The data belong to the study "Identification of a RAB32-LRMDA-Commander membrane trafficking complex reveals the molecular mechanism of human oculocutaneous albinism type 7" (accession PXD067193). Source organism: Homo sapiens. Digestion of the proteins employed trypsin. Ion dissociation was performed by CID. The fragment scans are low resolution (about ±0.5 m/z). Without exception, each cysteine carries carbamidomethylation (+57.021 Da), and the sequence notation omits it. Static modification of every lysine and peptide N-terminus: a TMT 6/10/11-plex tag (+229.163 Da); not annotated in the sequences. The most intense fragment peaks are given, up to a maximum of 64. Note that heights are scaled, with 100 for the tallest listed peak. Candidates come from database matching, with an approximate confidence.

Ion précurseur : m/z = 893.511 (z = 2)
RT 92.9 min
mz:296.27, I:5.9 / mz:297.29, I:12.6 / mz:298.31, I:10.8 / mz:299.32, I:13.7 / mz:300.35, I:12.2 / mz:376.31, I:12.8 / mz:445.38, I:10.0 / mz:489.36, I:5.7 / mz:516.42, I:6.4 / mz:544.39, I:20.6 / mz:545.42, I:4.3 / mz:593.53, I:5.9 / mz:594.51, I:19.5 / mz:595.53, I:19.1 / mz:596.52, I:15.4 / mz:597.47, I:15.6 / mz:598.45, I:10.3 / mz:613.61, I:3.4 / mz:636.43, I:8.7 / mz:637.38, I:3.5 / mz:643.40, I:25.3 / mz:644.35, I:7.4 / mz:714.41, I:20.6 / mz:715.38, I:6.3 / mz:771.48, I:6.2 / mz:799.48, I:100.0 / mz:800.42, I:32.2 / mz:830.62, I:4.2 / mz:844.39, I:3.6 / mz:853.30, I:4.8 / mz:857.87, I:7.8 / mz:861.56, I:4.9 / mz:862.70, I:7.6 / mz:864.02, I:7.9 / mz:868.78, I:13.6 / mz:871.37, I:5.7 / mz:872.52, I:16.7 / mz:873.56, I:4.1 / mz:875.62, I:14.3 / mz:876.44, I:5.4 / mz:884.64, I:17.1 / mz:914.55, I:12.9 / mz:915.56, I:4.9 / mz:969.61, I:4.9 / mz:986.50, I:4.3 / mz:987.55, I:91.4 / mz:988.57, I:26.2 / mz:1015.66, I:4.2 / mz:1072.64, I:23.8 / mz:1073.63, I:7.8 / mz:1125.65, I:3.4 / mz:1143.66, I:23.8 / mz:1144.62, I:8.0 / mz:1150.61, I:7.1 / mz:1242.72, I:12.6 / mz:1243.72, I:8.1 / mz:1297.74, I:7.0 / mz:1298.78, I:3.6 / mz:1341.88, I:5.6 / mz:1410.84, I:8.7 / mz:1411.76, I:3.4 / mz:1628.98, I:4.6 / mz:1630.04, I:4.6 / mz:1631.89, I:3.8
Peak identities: 799.48 is y_4, 987.55 is b_8, 800.42 is y_4 M+1, 988.57 is b_8 M+1, 643.40 is b_4, 1143.66 is y_8, 1072.64 is y_7, 544.39 is b_3, 714.41 is b_5, 884.64 is parent-H2O^2+, 872.52 is b_7, 914.55 is y_5, 376.31 is y_1, 1242.72 is y_9, 445.38 is b_2, 636.43 is y_3, 1410.84 is b_11, 1243.72 is y_9 M+1, 1144.62 is y_8 M+1, 1073.63 is y_7 M+1, 644.35 is b_4 M+1, 1150.61 is b_9, 1297.74 is b_10, 516.42 is a_3, 715.38 is b_5 M+1, 771.48 is b_6, 489.36 is y_2, 1341.88 is y_10, 915.56 is y_5 M+1, 969.61 is b_8-H2O, 545.42 is b_3 M+1, 1015.66 is y_6, 873.56 is b_7 M+1, 1298.78 is b_10 M+1, 637.38 is y_3 M+1, 1125.65 is y_8-H2O, 1411.76 is b_11 M+1
Best hit: SQVVAGTN[Deamidated]YFIK (very high, 99%)
Modifications: deamidation on N8
Theoretical neutral mass: 1785.0078 Da
Share of listed intensity explained: 70%
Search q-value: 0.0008
Protein match: Cystatin-B (CSTB, P04080)